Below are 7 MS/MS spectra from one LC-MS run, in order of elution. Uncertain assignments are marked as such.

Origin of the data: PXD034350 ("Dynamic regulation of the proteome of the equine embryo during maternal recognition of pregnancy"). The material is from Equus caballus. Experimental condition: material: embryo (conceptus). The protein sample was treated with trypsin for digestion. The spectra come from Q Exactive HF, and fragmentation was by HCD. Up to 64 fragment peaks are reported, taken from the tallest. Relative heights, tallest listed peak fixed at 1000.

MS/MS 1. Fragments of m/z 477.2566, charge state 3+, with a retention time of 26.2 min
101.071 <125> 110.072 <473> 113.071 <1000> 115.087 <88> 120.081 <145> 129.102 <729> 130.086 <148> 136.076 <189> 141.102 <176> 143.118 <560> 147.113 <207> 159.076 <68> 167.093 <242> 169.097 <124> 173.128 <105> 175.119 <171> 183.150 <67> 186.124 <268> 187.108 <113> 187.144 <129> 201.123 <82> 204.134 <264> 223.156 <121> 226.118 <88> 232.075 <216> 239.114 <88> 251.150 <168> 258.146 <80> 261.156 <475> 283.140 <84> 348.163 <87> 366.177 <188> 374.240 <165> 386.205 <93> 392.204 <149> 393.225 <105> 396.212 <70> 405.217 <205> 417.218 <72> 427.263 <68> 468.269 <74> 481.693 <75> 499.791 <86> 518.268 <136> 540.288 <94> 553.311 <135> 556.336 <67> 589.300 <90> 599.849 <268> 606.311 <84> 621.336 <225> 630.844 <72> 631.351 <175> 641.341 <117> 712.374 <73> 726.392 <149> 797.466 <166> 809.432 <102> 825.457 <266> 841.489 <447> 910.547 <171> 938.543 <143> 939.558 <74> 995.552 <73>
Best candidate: AAIHIDPATHQQK
Probability: 0.99
Modified residues: none; Protein: Fatty acid synthase (FASN, F7DDN1); Cleavage: one end was not made by the enzyme
Ions assigned:
129.102 y1-H2O
110.072 H immonium
621.336 b6
147.113 y1
405.217 y7^2
392.204 y10^3
130.086 y1-NH3
101.071 Q immonium
641.341 y5
393.225 b4
809.432 y7
540.288 y4
386.205 y3-NH3
115.087 a2
258.146 y2-NH3
712.374 y6
396.212 y7-H2O^2

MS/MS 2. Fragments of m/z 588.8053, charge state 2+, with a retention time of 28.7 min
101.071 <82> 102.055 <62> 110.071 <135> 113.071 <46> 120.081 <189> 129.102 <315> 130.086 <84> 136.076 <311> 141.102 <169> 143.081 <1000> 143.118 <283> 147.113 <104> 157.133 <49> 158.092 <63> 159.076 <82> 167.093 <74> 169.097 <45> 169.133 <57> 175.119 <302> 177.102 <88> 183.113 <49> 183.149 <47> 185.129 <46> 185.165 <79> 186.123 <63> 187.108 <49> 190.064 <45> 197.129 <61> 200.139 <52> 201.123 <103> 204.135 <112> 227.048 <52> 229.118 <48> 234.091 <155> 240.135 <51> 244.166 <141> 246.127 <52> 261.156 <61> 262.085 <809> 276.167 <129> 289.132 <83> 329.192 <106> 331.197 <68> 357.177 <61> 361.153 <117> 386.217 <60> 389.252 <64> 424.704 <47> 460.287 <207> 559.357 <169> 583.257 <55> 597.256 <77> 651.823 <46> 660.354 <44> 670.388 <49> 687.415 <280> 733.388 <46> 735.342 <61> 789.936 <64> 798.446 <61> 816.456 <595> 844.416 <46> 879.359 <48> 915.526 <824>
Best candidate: (+43.01)-SMVEQVAITR
Probability: 0.75
Ions assigned:
915.526 y8
262.085 b2
816.456 y7
175.119 y1
687.415 y6
460.287 y4
559.357 y5
234.091 a2
276.167 y2
361.153 b3
201.123 VE-CO internal
101.071 Q immonium
389.252 y3
158.092 y1-NH3
102.055 E immonium
798.446 y7-H2O
357.177 VEQ internal
670.388 y6-NH3
157.133 AI-CO internal
229.118 VE internal
185.129 AI internal

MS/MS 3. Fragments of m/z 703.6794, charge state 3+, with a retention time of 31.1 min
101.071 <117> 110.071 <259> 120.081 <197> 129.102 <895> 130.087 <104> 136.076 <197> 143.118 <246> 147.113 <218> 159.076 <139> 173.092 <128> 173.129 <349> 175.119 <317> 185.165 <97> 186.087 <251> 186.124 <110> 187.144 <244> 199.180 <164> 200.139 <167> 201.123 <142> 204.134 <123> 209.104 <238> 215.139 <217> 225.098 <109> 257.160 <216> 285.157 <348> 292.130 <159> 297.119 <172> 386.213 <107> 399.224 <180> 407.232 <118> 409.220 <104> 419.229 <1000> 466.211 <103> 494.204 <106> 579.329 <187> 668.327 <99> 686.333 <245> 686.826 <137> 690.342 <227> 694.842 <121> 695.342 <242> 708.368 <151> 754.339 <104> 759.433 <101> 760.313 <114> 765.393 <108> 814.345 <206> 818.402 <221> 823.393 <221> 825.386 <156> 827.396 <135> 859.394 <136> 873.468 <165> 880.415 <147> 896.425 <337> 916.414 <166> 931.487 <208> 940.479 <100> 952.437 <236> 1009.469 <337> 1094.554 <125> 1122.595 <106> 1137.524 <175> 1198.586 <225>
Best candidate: unidentified

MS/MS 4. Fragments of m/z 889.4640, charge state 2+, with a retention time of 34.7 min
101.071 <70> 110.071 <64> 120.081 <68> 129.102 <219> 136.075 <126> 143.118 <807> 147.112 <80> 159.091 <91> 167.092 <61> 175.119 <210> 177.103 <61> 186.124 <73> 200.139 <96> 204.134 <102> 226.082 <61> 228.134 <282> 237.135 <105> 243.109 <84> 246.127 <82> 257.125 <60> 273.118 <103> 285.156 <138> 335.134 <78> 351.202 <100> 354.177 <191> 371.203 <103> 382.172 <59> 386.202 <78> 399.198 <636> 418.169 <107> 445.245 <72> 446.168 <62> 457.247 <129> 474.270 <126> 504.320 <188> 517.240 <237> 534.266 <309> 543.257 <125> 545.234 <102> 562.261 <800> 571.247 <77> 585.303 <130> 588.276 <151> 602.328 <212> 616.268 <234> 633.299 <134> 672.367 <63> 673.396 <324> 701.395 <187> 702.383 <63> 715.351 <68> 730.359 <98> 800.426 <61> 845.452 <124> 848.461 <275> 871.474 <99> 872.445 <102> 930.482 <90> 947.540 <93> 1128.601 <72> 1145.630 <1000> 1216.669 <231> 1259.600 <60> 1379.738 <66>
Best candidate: (+57.02)-LGGNYAPTVFVQQQAK
Probability: 0.70
Ions assigned:
1145.630 y10
143.118 a1
562.261 b5
399.198 b4
534.266 a5
228.134 b2
848.461 y7
616.268 b6-NH3
1216.669 y11
129.102 y1-H2O
602.328 y5
701.395 y6
285.156 b3
633.299 b6
585.303 y5-NH3
457.247 y4-NH3
136.075 Y immonium
474.270 y4
371.203 a4
545.234 b5-NH3
730.359 b7
200.139 a2
947.540 y8
930.482 b9
147.112 y1
335.134 GNY internal
1128.601 y10-NH3
445.245 PTVF internal
101.071 Q immonium
120.081 F immonium
1379.738 y12
672.367 PTVFVQ internal
257.125 QQ internal
382.172 b4-NH3

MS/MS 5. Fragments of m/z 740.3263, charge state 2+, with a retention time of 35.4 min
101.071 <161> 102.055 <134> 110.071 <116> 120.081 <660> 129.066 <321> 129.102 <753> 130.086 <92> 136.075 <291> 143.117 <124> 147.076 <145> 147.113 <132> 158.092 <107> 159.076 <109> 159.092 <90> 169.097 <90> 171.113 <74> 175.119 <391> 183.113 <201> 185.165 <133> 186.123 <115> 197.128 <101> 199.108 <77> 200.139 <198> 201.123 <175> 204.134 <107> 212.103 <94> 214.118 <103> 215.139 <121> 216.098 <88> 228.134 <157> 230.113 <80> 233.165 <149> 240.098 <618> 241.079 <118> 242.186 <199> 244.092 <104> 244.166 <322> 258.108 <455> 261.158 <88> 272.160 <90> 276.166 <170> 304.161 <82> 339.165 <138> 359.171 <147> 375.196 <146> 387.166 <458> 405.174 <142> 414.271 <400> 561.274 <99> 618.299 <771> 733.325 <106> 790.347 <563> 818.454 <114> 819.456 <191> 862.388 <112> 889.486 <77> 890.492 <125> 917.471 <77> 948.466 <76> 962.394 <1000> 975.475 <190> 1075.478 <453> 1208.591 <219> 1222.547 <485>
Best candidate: EQFLD(+57.02)GDGWAER
Probability: 0.75
Ions assigned:
962.394 y8
618.299 y5
120.081 F immonium
240.098 b2-H2O
790.347 y7
1222.547 y10
387.166 b3-H2O
258.108 b2
1075.478 y9
175.119 y1
101.071 Q immonium
233.165 FL-CO internal
375.196 y3
405.174 b3
102.055 a1
241.079 b2-NH3
158.092 y1-NH3
733.325 y6
561.274 y4
159.092 W immonium
261.158 FL internal
304.161 y2
230.113 a2

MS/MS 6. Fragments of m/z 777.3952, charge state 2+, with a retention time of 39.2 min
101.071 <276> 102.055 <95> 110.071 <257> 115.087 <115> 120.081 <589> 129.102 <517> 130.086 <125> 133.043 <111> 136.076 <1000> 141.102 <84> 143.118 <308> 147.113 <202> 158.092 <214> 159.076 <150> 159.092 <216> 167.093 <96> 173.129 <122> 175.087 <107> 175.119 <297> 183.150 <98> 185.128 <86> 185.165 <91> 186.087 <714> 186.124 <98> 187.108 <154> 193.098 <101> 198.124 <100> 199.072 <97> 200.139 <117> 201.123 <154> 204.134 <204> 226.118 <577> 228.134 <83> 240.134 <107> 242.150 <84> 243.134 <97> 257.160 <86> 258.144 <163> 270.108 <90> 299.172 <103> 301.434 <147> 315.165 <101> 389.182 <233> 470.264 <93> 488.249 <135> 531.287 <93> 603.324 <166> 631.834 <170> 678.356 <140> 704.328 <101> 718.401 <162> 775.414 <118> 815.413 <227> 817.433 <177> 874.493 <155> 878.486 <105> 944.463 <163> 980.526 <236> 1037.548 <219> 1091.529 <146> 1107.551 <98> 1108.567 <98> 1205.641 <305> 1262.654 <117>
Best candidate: AGYPQYVSEILE(+57.02)K
Probability: 0.25
Lower-ranked matches: (+57.02)-AGYPQYVSEILEK, probability 0.25; AGYPQYVSE(+57.02)ILEK, probability 0.20
Ions assigned, taking the likeliest candidate:
136.076 Y immonium
129.102 y1-H2O
101.071 a2
389.182 b4
1037.548 y8
147.113 y1
631.834 y10^2
874.493 y7
488.249 PQYV internal
130.086 y1-NH3
775.414 y6
1262.654 y10
704.328 PQYVSE internal
315.165 y2-H2O
102.055 E immonium

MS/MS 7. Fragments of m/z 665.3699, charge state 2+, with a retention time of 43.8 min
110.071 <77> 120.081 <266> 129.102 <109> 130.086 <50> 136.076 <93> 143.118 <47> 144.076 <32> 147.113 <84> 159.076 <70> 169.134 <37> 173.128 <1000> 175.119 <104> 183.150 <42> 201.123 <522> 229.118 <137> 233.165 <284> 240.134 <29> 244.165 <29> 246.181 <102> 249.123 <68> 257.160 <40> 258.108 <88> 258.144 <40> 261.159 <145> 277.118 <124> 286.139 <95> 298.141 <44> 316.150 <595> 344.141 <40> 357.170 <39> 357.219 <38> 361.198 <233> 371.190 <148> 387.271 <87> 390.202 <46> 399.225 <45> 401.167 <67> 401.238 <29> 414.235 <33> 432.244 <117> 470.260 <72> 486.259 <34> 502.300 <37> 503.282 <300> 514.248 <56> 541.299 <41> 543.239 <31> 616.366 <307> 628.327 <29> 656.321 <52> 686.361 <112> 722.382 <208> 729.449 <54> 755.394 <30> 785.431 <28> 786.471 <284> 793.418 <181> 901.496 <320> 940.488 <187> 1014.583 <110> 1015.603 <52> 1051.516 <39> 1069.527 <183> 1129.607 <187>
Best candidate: SLDLDGIIAE(+57.02)VK
Probability: 0.90
Modified residues: carbamidomethylation on E10; Protein: Keratin, type II cytoskeletal 8 (KRT8, A0A5F5PVN6)
Ions assigned:
173.128 a2
316.150 b3
201.123 b2
901.496 y8
616.366 y5
503.282 y4
786.471 y7
1129.607 y10
371.190 IAE(+57.02) internal
229.118 LD internal
432.244 y3
1014.583 y9
129.102 y1-H2O
246.181 y2
286.139 E(+57.02)V internal
258.108 AE(+57.02) internal
147.113 y1
470.260 IAE(+57.02)V internal
401.167 DLDG internal
729.449 y6
130.086 y1-NH3
399.225 LDGI internal
298.141 b3-H2O
258.144 E(+57.02)V-CO internal
486.259 y4-NH3
414.235 y3-H2O